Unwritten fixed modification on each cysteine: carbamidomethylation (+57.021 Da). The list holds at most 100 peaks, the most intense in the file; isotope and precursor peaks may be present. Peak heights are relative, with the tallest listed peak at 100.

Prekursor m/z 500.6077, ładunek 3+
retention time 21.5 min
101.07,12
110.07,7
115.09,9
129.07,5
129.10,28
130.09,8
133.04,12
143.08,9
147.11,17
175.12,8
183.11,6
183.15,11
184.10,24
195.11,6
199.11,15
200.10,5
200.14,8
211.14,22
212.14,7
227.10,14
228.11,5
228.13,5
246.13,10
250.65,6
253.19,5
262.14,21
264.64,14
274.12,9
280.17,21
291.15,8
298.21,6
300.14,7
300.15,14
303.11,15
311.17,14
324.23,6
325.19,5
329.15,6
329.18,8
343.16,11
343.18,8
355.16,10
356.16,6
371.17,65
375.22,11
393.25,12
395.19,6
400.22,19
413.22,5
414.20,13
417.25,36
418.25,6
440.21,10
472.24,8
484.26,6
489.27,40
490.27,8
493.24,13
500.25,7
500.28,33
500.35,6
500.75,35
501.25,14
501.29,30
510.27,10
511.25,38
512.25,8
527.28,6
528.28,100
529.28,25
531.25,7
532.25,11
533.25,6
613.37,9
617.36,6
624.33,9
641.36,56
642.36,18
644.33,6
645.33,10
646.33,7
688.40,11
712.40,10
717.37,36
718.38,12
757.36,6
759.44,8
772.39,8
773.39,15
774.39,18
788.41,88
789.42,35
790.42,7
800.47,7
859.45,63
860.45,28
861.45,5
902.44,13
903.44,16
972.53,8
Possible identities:
1) KAEAQIAAK(+100.02)NLDK	0.90
PTMs: succinylation on K9 | Error: +1.4 ppm | Share of listed intensity explained: 57% | Species: Homo sapiens | Stretches of unproven order: K1-A2
Peak assignments: 101.07 [Q immonium]; 115.09 [internal AA-28]; 129.10 [y1-18]; 130.09 [y1-17]; 143.08 [internal AA]; 147.11 [y1]; 183.11 [b2-17]; 200.10 [internal AQ]; 200.14 [b2]; 228.13 [internal NL]; 262.14 [y2]; 264.64 [b5^2]; 300.15 [internal AK(+100.02)]; 311.17 [b3-18]; 329.15 [internal EAQ]; 329.18 [b3]; 343.16 [internal K(+100.02)N]; 375.22 [y3]; 400.22 [b4]; 414.20 [internal AK(+100.02)N]; 472.24 [y4-17]; 489.27 [y4]; 490.27 [y4 isotope]; 500.28 [a5]; 510.27 [b5-18]; 511.25 [b5-17]; 512.25 [b5-17 isotope]; 527.28 [internal AK(+100.02)NL]; 528.28 [b5]; 529.28 [b5 isotope]; 613.37 [a6]; 624.33 [b6-17]; 641.36 [b6]; 642.36 [b6 isotope]; 712.40 [b7]; 717.37 [y5]; 718.38 [y5 isotope]; 788.41 [y6]; 789.42 [y6 isotope]; 790.42 [y6 2nd isotope]; 859.45 [y7]; 860.45 [y7 isotope]; 861.45 [y7 2nd isotope]; 972.53 [y8]

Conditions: Biological source: Homo sapiens. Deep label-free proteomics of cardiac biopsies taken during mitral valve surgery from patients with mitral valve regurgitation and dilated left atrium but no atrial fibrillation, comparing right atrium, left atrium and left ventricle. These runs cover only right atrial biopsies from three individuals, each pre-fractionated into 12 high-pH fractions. Sample conditions: material: right atrium biopsy; clinical group: mitral valve regurgitation; fraction: 1. Peptides were generated by digestion with trypsin. Data were collected with HCD fragmentation on Q Exactive.